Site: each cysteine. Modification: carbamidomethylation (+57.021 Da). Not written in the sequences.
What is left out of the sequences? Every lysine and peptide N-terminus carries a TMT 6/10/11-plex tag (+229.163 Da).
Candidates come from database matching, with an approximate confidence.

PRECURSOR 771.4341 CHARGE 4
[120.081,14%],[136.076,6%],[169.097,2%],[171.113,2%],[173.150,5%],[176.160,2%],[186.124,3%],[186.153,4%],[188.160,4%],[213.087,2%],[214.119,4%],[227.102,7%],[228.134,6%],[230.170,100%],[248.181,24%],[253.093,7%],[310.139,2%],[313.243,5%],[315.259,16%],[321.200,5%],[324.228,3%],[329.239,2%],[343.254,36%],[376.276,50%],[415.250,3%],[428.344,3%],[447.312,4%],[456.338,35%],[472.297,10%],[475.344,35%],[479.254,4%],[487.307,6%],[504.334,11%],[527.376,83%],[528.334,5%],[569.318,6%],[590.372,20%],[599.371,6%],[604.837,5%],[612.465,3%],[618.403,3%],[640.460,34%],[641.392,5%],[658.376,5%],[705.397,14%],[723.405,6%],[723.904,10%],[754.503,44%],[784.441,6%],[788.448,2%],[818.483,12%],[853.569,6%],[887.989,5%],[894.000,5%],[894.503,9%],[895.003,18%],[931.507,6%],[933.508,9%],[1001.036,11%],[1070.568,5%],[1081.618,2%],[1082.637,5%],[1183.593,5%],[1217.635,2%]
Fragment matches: imm F at 120.081 | internal NV-CO at 186.124 | internal DP at 213.087 | internal NV at 214.119 | internal PE at 227.102 | internal IN at 228.134 | whole tag at 230.170 | internal HD at 253.093 | a1 at 315.259 | b1 at 343.254 | y1 at 376.276 | a2 at 428.344 | b2 at 456.338 | y2 at 475.344 | internal EK at 487.307 | b3 at 527.376 | y3 at 590.372 | a4 at 612.465 | b4 at 640.460 | y4 at 705.397 | b5 at 754.503 | internal PEAEK at 784.441 | y5 at 818.483 | b6 at 853.569 | y11²⁺ at 887.989 | internal PEAEKF at 931.507 | y6 at 933.508 | y13²⁺ at 1001.036 | y7 at 1070.568 | b8 at 1082.637 | y8 at 1217.635
Suggested sequence: IIAINVNDPEAEKFHDIDDVK
Confidence: 0.99
Modified residues: only the fixed ones
Elemental formula: C130[13C]12H227N30[15N]3O42
Monoisotopic mass: 3081.6955 Da
Explained intensity: 75%
Backbone bonds with an ion: 16 of 20
Residues the ladder does not order: N7-D8, P9-E10, A11-K13
Another precursor seems to contribute: AGGLATTGDKDILDIVPTEIHQK (4+, m/z 770.70): b3 at 415.250 | y2 at 504.334 | b4 at 528.334 | b5 at 599.371 | y3 at 641.392 | y7 at 1081.618

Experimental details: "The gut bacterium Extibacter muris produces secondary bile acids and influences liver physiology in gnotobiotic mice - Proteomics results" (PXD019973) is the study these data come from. Sample species: Mus musculus. Recorded for this sample: material: liver. The proteins were cleaved with trypsin. Mass spectrometer: Q Exactive HF.